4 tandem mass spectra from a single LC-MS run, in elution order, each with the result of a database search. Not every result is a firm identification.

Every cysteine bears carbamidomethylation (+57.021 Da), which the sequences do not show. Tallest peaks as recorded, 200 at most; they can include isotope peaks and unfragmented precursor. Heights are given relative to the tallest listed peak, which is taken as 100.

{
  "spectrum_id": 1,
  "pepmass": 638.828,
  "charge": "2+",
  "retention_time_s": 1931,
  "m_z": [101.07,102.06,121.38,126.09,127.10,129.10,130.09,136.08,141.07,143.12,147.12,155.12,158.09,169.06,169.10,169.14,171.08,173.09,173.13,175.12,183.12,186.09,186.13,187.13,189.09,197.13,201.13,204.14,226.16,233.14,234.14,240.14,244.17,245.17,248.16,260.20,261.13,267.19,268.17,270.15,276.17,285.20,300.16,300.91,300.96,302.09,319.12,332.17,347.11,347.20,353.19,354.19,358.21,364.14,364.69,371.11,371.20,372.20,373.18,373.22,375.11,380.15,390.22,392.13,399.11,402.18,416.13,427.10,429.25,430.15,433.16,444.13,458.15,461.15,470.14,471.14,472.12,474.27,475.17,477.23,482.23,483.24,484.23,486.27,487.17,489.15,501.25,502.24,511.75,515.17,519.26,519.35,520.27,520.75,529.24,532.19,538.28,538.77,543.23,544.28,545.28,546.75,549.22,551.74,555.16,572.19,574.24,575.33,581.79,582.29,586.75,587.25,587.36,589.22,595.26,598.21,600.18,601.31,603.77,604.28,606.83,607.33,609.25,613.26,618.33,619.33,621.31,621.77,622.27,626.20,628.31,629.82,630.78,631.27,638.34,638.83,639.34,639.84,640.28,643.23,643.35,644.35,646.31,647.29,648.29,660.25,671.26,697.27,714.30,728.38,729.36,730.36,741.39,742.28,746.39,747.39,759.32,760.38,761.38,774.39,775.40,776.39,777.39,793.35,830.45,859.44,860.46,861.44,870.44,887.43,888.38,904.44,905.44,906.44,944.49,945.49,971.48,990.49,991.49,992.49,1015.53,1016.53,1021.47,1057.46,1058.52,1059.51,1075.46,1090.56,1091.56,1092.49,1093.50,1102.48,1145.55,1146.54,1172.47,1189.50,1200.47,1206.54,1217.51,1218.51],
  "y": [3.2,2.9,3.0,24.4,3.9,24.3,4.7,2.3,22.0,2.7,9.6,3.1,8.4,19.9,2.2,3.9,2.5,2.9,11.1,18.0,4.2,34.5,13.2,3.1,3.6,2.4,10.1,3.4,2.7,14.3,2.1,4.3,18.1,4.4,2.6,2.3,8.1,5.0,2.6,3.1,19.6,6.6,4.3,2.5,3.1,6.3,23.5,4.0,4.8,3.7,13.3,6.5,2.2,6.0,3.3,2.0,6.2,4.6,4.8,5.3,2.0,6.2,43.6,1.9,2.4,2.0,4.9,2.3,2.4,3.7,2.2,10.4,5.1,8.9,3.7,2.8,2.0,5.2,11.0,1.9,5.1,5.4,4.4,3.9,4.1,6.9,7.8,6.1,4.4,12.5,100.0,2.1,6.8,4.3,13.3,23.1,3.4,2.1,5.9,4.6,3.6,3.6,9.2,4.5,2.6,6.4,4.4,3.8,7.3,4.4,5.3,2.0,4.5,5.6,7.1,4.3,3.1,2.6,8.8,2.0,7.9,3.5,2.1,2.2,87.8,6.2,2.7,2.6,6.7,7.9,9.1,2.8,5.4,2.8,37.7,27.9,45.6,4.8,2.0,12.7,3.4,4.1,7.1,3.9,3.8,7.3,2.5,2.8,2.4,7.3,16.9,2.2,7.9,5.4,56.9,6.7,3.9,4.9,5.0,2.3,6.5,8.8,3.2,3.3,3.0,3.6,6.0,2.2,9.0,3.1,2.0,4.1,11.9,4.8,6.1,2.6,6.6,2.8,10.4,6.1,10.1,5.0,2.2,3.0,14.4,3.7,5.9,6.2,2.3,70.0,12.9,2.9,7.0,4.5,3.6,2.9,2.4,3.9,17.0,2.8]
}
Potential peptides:
* M(+15.99)LANNEITPTR with an M+1 precursor 80%
Matched peaks:
- 102.06: immonium E
- 158.09: y1-NH3
- 175.12: y1
- 197.13: b2-CH4SO
- 233.14: a2
- 234.14: a2+i
- 261.13: b2
- 268.17: b3-CH4SO
- 276.17: y2
- 332.17: b3
- 373.22: y3
- 474.27: y4
- 543.23: b5-NH3
- 587.36: y5
- 629.82: precursor-NH3^2
- 830.45: y7
- 944.49: y8
- 945.49: y8+i
- 1015.53: y9
- 1016.53: y9+i

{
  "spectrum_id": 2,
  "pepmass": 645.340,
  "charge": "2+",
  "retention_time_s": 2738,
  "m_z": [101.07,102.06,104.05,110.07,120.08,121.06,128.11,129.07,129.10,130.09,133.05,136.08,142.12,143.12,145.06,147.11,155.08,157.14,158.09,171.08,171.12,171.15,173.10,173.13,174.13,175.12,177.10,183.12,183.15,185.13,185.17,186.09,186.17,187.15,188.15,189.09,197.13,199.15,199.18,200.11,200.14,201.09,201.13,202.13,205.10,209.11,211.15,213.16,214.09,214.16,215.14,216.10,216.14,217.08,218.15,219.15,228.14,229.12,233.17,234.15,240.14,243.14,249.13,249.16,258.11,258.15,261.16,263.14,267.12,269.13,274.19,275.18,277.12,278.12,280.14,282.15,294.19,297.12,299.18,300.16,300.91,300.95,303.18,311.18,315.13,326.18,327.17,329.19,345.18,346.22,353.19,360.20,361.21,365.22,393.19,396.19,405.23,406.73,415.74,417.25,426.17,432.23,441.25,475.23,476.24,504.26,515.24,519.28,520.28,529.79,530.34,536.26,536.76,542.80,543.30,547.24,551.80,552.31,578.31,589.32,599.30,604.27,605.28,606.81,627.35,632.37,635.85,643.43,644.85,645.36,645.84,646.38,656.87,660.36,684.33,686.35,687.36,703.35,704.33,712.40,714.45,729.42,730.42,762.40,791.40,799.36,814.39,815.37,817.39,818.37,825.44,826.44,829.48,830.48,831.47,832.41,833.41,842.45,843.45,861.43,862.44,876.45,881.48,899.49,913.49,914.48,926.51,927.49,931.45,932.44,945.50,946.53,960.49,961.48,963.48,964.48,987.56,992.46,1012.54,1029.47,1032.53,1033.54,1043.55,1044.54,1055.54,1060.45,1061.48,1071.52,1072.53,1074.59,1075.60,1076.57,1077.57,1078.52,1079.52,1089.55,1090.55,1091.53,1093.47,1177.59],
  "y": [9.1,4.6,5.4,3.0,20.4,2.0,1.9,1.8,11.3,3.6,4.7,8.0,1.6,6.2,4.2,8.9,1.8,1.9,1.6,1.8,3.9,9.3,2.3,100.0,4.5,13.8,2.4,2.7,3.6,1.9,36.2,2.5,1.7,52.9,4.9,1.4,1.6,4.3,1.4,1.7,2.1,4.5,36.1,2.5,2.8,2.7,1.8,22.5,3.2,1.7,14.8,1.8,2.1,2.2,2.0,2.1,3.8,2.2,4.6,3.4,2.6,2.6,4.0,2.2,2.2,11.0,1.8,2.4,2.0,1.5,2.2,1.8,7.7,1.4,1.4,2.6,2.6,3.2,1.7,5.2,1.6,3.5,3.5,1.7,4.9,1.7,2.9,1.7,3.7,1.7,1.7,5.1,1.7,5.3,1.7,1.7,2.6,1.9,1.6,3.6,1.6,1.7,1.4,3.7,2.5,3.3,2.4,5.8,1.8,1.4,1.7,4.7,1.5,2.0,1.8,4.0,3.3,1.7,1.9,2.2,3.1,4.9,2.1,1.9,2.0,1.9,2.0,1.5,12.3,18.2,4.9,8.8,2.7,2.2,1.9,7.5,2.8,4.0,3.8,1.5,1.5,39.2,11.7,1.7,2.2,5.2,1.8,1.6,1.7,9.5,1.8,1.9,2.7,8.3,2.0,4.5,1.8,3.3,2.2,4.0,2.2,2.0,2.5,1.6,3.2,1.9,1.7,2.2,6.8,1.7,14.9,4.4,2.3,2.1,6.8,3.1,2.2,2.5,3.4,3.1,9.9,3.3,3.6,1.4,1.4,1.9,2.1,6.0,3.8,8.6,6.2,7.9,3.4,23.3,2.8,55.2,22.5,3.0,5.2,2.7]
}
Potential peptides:
* SLGSS(+27.99)TPINMVR 90%
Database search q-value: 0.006
Matched peaks:
- 104.05: immonium M
- 158.09: y1-NH3
- 173.13: a2
- 174.13: a2+i
- 175.12: y1
- 183.12: b2-H2O
- 201.13: b2
- 202.13: b2+i
- 240.14: b3-H2O
- 258.15: b3
- 274.19: y2
- 327.17: b4-H2O
- 345.18: b4
- 365.22: y6^2
- 405.23: y3
- 406.73: y7-H2O^2
- 415.74: y7^2
- 519.28: y4
- 520.28: y4+i
- 632.37: y5
- 712.40: y6-NH3
- 729.42: y6
- 730.42: y6+i
- 927.49: y8-H2O
- 945.50: y8
- 1032.53: y9
- 1033.54: y9+i
- 1089.55: y10
- 1090.55: y10+i

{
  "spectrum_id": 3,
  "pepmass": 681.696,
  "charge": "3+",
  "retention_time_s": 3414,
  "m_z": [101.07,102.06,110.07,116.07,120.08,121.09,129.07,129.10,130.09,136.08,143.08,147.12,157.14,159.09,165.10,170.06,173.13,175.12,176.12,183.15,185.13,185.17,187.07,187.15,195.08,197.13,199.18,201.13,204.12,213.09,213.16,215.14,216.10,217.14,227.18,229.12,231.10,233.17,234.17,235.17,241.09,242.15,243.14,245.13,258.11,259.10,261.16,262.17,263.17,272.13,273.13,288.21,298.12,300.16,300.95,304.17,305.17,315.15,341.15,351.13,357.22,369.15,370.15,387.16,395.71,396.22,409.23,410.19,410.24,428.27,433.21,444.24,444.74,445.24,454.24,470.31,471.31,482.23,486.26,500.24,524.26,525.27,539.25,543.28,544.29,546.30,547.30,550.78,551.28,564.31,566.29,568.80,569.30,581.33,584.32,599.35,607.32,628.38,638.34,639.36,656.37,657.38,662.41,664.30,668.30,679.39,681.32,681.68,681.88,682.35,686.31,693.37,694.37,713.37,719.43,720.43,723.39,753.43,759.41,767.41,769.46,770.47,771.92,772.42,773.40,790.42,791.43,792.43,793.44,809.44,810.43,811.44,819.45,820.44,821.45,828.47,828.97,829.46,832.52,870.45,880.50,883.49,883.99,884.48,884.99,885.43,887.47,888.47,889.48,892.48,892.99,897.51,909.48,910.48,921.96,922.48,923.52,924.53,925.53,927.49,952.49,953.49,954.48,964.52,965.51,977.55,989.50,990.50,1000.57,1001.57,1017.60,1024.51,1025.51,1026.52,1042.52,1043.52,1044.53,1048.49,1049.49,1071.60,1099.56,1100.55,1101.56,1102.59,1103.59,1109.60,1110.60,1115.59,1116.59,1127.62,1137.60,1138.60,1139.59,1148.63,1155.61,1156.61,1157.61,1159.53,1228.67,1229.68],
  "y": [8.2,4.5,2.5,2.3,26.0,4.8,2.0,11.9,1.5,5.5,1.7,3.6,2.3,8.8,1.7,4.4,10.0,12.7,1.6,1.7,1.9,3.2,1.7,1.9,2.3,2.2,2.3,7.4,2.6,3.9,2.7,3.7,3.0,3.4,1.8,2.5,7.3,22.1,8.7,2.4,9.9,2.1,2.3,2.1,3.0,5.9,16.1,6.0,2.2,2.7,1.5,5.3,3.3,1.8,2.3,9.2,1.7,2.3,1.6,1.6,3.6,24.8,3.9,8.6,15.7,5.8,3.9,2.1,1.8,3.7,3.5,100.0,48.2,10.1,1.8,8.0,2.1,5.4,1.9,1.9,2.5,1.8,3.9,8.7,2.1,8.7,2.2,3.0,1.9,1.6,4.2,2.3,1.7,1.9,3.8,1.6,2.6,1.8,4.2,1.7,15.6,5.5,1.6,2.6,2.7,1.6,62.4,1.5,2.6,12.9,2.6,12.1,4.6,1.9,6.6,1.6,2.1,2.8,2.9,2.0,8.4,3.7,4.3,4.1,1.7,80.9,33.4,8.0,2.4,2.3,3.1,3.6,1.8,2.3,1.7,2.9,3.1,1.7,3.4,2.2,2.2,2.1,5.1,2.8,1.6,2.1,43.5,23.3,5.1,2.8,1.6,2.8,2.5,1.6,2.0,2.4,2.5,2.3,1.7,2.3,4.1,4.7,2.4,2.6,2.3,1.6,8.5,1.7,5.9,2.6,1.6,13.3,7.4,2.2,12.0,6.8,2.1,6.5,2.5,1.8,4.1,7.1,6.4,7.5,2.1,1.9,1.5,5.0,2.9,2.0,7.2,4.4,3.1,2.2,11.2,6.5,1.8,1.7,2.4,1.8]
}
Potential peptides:
* EEQLGEKLDLPPFLEER with an M+1 precursor 99%
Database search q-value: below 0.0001
Matched peaks:
- 101.07: immonium Q
- 102.06: a1
- 120.08: immonium F
- 121.09: immonium F+i
- 175.12: y1
- 176.12: y1+i
- 187.07: int GE
- 201.13: int LD-CO
- 215.14: int LE-CO
- 217.14: int PF-CO
- 229.12: int LD
- 231.10: a2
- 233.17: int FL-CO
- 234.17: int FL-CO+i
- 235.17: int FL-CO+2i
- 241.09: b2-H2O
- 242.15: int QL
- 243.14: int LE
- 245.13: int PF
- 258.11: int EQ
- 259.10: b2
- 261.16: int FL
- 262.17: int FL+i
- 263.17: int FL+2i
- 300.16: int LGE
- 304.17: y2
- 305.17: y2+i
- 357.22: int KLD
- 369.15: b3-H2O
- 370.15: b3-H2O+i
- 387.16: b3
- 395.71: y6^2
- 396.22: y6^2+i
- 433.21: y3
- 444.24: y7^2
- 444.74: y7^2+i
- 445.24: y7^2+2i
- 470.31: int KLDL
- 471.31: int KLDL+i
- 482.23: b4-H2O
- 500.24: b4
- 539.25: b5-H2O
- 546.30: y4
- 547.30: y4+i
- 584.32: int PPFLE
- 668.30: b6-H2O
- 686.31: b6
- 693.37: y5
- 694.37: y5+i
- 771.92: y13^2
- 772.42: y13^2+i
- 790.42: y6
- 791.43: y6+i
- 792.43: y6+2i
- 793.44: y6+3i
- 828.47: y14^2
- 828.97: y14^2+i
- 829.46: y14^2+2i
- 870.45: y7-NH3
- 883.49: y15-H2O^2
- 883.99: y15-NH3^2
- 884.48: y15-NH3^2+i
- 887.47: y7
- 888.47: y7+i
- 889.48: y7+2i
- 909.48: b8-H2O
- 910.48: b8-H2O+i
- 927.49: b8
- 1000.57: y8
- 1001.57: y8+i
- 1024.51: b9-H2O
- 1025.51: b9-H2O+i
- 1042.52: b9
- 1043.52: b9+i
- 1044.53: b9+2i
- 1115.59: y9
- 1116.59: y9+i
- 1127.62: a10
- 1137.60: b10-H2O
- 1138.60: b10-H2O+i
- 1155.61: b10
- 1156.61: b10+i
- 1157.61: b10+2i
- 1228.67: y10
- 1229.68: y10+i

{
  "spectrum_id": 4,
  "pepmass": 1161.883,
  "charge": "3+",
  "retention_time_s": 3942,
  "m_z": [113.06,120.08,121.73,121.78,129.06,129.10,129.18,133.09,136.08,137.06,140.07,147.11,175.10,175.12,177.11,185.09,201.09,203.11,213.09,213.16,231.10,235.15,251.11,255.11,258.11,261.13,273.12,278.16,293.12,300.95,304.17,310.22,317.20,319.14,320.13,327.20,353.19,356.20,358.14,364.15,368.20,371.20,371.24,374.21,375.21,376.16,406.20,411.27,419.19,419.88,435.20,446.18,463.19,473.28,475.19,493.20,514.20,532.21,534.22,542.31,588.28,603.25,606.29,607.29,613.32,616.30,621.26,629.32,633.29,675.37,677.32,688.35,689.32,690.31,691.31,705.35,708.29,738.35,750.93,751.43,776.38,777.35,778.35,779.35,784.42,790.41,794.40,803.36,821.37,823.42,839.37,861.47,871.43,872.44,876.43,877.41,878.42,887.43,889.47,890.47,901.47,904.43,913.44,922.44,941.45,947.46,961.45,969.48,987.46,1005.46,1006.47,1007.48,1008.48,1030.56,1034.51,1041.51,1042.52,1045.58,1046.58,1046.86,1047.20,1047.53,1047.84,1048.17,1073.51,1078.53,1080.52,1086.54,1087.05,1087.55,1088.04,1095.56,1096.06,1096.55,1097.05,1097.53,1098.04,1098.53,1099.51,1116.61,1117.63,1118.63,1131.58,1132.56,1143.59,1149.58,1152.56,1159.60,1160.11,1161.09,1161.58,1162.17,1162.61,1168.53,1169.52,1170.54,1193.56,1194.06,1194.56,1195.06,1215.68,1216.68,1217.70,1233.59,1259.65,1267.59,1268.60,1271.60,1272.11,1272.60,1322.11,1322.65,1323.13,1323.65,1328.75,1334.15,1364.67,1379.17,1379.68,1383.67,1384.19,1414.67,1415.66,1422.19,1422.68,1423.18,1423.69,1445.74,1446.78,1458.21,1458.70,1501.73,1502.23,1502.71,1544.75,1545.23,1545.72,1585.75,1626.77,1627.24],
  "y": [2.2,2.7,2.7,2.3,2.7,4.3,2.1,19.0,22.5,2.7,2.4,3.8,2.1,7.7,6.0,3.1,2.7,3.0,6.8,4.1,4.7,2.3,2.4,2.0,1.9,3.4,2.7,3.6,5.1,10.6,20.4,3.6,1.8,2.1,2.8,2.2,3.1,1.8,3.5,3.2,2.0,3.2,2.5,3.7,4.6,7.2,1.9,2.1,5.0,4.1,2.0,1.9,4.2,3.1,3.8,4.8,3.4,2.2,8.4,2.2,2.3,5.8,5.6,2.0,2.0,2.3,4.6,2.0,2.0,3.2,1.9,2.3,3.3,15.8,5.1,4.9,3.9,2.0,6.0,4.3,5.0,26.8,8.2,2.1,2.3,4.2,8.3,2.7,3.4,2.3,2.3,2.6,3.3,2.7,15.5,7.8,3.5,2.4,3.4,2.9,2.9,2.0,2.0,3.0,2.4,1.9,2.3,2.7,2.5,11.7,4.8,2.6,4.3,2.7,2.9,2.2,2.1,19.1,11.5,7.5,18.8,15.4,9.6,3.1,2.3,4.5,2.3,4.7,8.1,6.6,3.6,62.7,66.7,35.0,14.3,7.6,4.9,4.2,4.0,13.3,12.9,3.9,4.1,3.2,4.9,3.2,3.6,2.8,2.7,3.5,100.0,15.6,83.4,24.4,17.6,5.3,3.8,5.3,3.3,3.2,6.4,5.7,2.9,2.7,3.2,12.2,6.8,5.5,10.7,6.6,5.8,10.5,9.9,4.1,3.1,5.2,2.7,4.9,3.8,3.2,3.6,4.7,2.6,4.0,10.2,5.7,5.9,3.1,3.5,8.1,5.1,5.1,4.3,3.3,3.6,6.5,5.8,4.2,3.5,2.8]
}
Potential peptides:
* ETYSSASLTGVELEKDWGN(+0.98)FVYEVSGVDDER with an M+1 precursor 85%
Matched peaks:
- 120.08: immonium F
- 136.08: immonium Y
- 175.12: y1
- 203.11: a2
- 213.09: b2-H2O
- 231.10: b2
- 304.17: y2
- 320.13: int GN(+0.98)F
- 376.16: b3-H2O
- 419.19: y3
- 463.19: b4-H2O
- 534.22: y4
- 621.26: b6-H2O
- 633.29: y5
- 690.31: y6
- 691.31: y6+i
- 708.29: b7-H2O
- 777.35: y7
- 778.35: y7+i
- 779.35: y7+2i
- 821.37: b8-H2O
- 876.43: y8
- 922.44: b9-H2O
- 987.46: y9-H2O
- 1005.46: y9
- 1006.47: y9+i
- 1008.48: y17^2
- 1078.53: b11-H2O
- 1099.51: b20-H2O^2
- 1168.53: y10
- 1169.52: y10+i
- 1267.59: y11
- 1268.60: y11+i
- 1272.11: y22^2
- 1379.17: y24^2
- 1379.68: y24^2+i
- 1414.67: y12
- 1422.68: y25^2
- 1423.18: y25^2+i
- 1423.69: y25^2+2i
- 1458.21: y26^2
- 1458.70: y26^2+i
- 1501.73: y27^2
- 1502.23: y27^2+i
- 1545.23: y28^2
- 1545.72: y28^2+i
- 1626.77: y29^2

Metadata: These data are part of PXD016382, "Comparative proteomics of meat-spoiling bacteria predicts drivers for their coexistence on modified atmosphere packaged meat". Experimental condition: material: bacterial cells; medium: meat simulation medium; time: exponential growth phase. Enzyme used for proteolysis: trypsin. Instrument and fragmentation method: Q Exactive HF-X, HCD.